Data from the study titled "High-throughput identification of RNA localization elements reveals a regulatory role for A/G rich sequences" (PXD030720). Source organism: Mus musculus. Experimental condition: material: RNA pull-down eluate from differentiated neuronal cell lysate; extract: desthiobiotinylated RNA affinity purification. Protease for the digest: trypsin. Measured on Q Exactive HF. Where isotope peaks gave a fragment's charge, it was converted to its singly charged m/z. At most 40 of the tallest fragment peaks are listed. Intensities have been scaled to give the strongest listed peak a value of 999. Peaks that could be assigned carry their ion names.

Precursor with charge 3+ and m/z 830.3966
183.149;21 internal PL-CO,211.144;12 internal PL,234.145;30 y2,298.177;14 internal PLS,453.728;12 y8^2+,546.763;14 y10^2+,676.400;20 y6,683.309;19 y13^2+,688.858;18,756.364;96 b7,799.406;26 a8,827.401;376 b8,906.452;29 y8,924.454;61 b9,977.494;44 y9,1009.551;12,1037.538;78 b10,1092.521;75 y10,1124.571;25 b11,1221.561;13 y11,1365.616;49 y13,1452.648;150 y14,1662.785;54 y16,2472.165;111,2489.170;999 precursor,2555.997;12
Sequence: TARPNSEAPLSGSEDADDSNKLSK
Est. probability: 0.90
PTMs: none
Formula: C100H165N31O43
Calculated monoisotopic mass: 2488.1678 Da
Intensity explained: 94%
Bond coverage: 11 of 23
Species: Mus musculus